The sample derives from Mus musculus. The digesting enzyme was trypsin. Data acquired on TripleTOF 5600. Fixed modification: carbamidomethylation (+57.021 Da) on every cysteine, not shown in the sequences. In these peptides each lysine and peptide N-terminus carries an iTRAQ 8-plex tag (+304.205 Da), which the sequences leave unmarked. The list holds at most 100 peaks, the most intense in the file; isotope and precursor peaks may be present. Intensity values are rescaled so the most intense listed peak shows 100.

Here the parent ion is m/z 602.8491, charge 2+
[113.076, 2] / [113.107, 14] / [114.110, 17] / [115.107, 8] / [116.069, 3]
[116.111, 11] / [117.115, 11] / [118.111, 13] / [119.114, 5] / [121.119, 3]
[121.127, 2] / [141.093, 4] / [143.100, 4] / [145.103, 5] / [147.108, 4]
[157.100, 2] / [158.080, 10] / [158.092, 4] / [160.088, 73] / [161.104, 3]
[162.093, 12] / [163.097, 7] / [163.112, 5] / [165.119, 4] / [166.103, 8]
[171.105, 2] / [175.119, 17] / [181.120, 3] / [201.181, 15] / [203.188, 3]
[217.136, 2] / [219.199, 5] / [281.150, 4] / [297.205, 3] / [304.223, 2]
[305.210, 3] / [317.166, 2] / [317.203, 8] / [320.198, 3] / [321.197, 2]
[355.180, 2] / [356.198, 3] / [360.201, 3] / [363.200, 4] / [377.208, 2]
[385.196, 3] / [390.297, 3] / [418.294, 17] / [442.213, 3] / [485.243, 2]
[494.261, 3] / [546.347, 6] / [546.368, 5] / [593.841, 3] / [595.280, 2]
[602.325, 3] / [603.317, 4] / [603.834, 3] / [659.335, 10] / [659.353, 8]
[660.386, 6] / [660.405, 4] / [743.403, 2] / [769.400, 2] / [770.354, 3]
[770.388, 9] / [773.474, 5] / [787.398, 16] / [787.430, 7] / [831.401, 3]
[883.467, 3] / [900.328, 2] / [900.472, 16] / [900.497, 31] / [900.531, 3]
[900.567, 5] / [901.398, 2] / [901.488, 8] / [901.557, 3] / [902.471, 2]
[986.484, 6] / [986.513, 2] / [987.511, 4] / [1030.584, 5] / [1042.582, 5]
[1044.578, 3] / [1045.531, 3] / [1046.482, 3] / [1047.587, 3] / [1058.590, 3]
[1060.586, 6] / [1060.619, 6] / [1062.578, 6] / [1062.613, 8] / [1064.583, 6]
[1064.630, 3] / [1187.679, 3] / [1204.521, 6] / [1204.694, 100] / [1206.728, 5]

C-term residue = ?
It is arginine (R).

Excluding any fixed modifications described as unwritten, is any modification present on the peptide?
Modifications to report: none.

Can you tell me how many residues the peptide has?
Residues: 8.

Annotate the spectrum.
175.12 [y1], 659.35 [y6], 787.40 [y7], 418.29 [b1], 546.35 [b2], 660.41 [b4], 773.47 [b5], 901.56 [b6], 1030.58 [b7], 158.09 [y1-NH3], 769.40 [y7-H2O], 770.39 [y7-NH3], 385.20 [y7-H2O²⁺], 390.30 [a1], 593.84 [prec-H2O²⁺], 1204.69 [prec], 305.21 [whole tag], 113.11 [reporter ion], 114.11 [reporter ion], 115.11 [reporter ion], 116.11 [reporter ion], 117.12 [reporter ion], 118.11 [reporter ion], 119.11 [reporter ion], 121.12 [reporter ion]

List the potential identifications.
LQGGLQER, probability 0.99

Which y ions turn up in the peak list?
y1, y6 and y7.

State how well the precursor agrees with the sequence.
Error -3.5 ppm vs. calculated m/z 602.8512.

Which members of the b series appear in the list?
b1, b2, b4, b5, b6 and b7.

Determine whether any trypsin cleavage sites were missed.
Missed sites: 0.